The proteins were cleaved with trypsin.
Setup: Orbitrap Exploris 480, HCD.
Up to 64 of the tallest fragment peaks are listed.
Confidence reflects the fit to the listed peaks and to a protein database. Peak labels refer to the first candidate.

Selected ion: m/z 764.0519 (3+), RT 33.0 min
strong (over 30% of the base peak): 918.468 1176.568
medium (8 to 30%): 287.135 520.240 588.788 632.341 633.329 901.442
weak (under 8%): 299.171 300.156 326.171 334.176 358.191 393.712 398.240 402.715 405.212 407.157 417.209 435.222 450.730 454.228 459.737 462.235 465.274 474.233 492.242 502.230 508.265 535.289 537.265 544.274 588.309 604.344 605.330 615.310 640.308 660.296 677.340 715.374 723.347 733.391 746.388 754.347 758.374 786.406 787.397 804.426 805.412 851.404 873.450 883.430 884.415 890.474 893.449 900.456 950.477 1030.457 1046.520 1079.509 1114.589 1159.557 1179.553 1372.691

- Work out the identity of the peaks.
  {"287.14": "internal TAN", "299.17": "b3", "326.17": "internal VPE", "334.18": "internal YGI", "405.21": "y3-H2O", "435.22": "internal YGIT", "454.23": "internal PEVQ", "462.24": "b4", "502.23": "b5-NH3", "520.24": "y4-NH3", "537.27": "y4", "588.79": "y9²⁺", "604.34": "a6", "615.31": "b6-NH3", "632.34": "b6", "640.31": "internal PEVQW", "715.37": "b7-H2O", "723.35": "y5", "733.39": "b7", "758.37": "precursor-NH3³⁺", "787.40": "b8-NH3", "804.43": "b8", "851.40": "y6", "890.47": "a9", "900.46": "b9-H2O", "901.44": "b9-NH3", "918.47": "b9", "950.48": "y7", "1079.51": "y8", "1114.59": "b11", "1176.57": "y9", "1372.69": "y11"}

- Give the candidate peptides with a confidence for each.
  LQGYGITANPVPEVQWNFEK
Estimated confidence: near certain

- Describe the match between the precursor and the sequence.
  Theoretical m/z 764.0549; mass error -4.0 ppm.

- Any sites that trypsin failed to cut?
  Count: 0.